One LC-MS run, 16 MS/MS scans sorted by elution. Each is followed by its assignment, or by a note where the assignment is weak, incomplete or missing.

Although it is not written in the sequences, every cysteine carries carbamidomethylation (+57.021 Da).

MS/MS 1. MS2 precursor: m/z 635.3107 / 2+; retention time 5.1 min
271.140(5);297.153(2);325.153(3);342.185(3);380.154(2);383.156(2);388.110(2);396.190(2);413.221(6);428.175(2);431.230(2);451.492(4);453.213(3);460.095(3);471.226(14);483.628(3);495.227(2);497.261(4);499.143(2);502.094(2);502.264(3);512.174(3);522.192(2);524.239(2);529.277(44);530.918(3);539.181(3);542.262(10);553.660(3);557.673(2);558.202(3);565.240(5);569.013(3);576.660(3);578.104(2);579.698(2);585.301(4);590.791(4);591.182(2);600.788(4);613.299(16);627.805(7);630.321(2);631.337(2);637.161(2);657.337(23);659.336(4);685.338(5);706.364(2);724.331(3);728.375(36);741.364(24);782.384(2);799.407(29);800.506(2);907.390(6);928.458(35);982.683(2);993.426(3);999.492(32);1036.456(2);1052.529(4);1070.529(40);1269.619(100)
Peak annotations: no assignments
Assignment: none found

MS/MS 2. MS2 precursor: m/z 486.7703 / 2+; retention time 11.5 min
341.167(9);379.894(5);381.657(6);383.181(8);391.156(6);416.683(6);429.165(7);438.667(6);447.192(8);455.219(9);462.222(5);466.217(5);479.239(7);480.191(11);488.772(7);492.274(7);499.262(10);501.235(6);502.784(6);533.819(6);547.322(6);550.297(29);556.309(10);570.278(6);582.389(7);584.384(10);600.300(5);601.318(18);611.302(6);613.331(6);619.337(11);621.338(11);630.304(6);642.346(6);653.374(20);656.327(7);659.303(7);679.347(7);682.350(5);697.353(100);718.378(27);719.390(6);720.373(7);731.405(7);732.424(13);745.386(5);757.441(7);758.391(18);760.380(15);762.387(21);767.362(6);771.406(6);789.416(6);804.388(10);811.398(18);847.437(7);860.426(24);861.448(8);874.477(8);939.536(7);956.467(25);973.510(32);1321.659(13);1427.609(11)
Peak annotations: no assignments
Assignment: no reliable match

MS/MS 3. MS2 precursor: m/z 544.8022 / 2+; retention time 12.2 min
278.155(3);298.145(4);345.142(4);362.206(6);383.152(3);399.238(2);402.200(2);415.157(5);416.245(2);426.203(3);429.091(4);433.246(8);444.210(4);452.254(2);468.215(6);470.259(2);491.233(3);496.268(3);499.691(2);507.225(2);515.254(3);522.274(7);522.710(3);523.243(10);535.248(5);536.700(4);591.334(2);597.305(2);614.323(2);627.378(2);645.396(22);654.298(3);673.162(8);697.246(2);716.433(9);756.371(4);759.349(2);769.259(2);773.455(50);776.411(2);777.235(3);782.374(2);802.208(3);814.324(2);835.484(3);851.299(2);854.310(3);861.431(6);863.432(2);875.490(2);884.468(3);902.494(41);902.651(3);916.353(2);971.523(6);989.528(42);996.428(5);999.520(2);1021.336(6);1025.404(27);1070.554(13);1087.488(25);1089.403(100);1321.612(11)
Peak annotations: no assignments
Assignment: no peptide assigned

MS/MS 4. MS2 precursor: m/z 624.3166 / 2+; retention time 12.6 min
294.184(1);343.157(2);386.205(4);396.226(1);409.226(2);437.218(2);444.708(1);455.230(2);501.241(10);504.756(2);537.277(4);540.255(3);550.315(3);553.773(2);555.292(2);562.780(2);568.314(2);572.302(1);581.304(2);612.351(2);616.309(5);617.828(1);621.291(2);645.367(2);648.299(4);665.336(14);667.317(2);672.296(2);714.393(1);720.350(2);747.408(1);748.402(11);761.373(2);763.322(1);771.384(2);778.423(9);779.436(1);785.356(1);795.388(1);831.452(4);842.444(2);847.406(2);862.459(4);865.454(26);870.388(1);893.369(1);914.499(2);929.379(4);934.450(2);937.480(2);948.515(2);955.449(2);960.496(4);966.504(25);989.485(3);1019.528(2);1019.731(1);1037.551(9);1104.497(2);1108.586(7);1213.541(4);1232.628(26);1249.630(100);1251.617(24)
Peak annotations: no assignments
Assignment: not identified

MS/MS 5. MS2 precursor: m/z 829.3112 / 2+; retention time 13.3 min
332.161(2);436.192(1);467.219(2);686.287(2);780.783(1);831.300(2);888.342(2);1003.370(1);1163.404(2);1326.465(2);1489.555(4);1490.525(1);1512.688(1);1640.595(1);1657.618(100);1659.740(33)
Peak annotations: no assignments
Assignment: none found

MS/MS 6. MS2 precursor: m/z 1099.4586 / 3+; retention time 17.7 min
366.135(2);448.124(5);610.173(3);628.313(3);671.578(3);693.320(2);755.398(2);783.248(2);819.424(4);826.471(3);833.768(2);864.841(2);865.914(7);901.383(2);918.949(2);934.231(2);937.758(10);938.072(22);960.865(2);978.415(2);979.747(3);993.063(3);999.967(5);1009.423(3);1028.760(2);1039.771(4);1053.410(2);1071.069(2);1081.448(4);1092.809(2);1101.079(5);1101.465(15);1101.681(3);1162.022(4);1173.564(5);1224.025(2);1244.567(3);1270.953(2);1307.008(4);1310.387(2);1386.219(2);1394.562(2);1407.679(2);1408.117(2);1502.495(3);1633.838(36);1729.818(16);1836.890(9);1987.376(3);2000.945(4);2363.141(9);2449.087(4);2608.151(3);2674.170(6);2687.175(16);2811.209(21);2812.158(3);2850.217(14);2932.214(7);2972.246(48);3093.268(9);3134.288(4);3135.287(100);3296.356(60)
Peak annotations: no assignments
Assignment: unidentified

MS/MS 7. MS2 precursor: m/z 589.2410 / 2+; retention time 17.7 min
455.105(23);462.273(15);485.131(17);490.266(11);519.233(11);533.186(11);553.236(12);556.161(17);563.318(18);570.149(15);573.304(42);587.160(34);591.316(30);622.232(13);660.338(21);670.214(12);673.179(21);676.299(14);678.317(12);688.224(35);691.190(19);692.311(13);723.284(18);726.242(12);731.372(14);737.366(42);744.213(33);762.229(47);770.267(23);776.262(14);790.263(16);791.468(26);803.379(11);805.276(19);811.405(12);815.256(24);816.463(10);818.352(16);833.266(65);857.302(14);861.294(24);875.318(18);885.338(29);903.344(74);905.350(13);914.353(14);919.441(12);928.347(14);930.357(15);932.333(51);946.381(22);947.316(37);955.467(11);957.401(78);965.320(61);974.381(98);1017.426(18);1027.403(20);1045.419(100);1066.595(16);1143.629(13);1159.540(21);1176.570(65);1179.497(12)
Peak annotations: no assignments
Assignment: not identified

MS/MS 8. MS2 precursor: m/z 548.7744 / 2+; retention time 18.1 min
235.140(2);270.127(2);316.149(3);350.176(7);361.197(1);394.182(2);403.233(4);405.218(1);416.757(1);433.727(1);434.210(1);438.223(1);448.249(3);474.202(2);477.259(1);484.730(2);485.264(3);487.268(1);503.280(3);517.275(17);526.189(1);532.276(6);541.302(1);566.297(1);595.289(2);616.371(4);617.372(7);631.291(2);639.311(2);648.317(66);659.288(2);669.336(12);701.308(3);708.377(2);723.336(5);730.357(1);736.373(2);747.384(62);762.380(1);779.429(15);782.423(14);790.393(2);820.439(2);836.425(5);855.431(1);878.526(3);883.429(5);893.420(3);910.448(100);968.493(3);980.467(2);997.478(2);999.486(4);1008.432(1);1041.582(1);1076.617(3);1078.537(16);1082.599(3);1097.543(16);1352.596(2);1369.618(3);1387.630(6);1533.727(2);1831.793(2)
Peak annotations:
316.15  y5-NH3++
350.18  b3
394.18  internal YVM
403.23  y3
474.20  internal VMNE
517.28  y4
631.29  y5-NH3
648.32  y5
730.36  y6-NH3
747.38  y6
893.42  y7-NH3
910.45  y7
Assignment: SVYVMNEVR, very likely
Modified residues: none
Molecular formula: C47H77N13O15S
Error: -3.7 ppm
Protein: Ubiquitin-like domain-containing protein (AM587_10008072, W2JEM1)
Order not fixed by the main ion series: S1-V2, E7-R9

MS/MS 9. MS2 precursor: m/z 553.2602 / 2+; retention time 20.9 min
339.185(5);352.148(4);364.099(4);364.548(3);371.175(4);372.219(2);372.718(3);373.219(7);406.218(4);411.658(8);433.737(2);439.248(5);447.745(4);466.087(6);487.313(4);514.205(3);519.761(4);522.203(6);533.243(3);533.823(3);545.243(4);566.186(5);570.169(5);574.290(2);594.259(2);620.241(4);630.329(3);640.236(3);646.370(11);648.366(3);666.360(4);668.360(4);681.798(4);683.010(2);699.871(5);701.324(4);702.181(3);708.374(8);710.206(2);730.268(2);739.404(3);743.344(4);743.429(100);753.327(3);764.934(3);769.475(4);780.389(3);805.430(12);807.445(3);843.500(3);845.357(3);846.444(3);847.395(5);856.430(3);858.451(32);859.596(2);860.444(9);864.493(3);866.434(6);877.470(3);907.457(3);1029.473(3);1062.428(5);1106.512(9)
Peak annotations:
371.18  internal PLC
372.22  y6++
646.37  y5
743.43  y6
858.45  y7
Assignment: SCDPLCVVR, long shot

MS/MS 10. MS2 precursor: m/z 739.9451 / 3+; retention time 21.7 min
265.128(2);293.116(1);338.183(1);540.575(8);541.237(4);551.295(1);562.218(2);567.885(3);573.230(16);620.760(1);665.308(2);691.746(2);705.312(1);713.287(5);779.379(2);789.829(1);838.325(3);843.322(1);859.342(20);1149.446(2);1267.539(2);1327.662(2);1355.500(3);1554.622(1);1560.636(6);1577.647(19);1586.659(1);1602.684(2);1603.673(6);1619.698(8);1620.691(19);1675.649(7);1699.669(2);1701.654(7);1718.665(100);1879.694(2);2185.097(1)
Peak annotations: no assignments
Assignment: no peptide assigned

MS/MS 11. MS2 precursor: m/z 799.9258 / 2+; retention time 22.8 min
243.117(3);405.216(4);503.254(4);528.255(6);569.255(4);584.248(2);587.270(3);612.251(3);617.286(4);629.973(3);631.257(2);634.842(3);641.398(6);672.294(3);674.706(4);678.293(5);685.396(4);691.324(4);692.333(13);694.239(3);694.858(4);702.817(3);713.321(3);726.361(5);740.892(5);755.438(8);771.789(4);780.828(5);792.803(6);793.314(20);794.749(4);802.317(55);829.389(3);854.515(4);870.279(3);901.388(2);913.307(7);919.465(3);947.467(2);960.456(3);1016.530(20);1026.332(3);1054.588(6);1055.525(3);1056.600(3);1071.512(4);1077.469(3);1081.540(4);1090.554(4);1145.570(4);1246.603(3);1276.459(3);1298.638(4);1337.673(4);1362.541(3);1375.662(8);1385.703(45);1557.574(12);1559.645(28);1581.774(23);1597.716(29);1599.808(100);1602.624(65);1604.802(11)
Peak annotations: no assignments
Assignment: unassigned

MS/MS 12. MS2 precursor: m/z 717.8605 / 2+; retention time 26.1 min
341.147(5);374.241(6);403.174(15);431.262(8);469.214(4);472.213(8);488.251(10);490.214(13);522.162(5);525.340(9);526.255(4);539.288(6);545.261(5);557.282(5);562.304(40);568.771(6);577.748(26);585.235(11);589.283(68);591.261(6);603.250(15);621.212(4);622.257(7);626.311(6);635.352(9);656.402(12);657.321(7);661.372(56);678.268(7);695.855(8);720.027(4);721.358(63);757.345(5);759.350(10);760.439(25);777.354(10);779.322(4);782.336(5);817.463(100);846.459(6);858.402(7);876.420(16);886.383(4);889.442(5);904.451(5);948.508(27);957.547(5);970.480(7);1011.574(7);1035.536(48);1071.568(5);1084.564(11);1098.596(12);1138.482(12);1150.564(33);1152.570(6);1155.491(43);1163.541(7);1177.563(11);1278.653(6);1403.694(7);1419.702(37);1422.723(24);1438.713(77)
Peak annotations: no assignments
Assignment: unidentified

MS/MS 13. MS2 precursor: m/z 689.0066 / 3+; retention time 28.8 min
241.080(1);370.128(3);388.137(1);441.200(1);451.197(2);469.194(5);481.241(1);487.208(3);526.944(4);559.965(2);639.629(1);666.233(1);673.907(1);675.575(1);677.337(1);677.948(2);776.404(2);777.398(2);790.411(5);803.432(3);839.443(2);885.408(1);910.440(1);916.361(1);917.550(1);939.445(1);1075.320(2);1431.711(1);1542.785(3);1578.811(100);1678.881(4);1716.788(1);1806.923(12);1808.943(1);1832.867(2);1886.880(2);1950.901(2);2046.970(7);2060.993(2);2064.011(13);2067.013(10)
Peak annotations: no assignments
Assignment: no reliable match

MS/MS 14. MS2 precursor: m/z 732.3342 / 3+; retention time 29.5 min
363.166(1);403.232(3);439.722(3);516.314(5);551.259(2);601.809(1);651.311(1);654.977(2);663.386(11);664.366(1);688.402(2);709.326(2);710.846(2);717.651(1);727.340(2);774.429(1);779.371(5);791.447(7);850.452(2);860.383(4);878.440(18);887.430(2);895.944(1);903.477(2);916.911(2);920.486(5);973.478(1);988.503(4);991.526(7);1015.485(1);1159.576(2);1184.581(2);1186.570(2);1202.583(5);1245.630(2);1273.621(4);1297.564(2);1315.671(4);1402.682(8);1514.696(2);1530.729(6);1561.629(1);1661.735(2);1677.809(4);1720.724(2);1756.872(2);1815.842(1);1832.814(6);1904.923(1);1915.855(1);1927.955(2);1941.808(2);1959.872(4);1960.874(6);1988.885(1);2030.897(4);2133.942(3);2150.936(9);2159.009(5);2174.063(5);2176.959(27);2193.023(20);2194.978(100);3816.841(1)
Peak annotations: no assignments
Assignment: not identified

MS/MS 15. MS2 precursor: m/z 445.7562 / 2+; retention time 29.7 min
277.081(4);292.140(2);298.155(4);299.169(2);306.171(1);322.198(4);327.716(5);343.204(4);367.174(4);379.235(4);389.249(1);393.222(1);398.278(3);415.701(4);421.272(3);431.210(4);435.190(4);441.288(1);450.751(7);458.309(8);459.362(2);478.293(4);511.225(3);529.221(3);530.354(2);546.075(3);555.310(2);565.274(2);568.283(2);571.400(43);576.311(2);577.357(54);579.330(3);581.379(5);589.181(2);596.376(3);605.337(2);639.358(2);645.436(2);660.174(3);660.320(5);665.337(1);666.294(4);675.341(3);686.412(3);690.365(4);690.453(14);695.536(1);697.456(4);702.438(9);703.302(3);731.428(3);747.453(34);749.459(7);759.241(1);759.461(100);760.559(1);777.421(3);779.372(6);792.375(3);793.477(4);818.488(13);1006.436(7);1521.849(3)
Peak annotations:
343.20  y6-NH3++
441.29  y4-NH3
458.31  y4
571.40  y5
702.44  y6
759.46  y7
Assignment: MGMLAVLR, toss-up

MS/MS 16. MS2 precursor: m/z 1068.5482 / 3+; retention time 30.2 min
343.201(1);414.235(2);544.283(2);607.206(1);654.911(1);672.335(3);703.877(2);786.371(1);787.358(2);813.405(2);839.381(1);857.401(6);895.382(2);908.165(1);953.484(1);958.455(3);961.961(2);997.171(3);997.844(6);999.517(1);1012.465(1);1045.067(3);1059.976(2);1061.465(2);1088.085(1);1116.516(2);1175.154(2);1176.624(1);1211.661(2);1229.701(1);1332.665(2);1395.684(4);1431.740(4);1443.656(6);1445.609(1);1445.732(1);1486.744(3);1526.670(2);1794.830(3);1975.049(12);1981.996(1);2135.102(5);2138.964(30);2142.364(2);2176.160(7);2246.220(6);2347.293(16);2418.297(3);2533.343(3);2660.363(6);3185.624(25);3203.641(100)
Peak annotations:
343.20  b3
414.24  b4
672.34  b6
786.37  b7
839.38  b8-H2O
857.40  b8
958.46  b9
997.17  y29+++
1012.47  b10-NH3
1088.09  y21++
1116.52  b11
1486.74  y29-NH3++
1975.05  y19
2246.22  y22
2347.29  y23
2418.30  y24
3203.64  precursor
Assignment: TIQAEENATASLPTGNSIAITAENTTESIKK, very likely
Modified residues: none
Molecular formula: C134H227N37O53
Error: +0.7 ppm
Order not fixed by the main ion series: T1-I2, P13-K31

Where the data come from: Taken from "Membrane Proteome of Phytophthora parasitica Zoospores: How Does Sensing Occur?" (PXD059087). The sample derives from Phytophthora nicotianae. Flagella and cell bodies separated, membrane proteins enriched (Mem-PER kit), SDS-PAGE gel bands trypsin-digested, C18 desalted; nanoElute C18 Aurora column, timsTOF Pro, positive DDA-PASEF, PEAKS label-free quantification. The protein sample was treated with trypsin for digestion. The instrument was timsTOF Pro.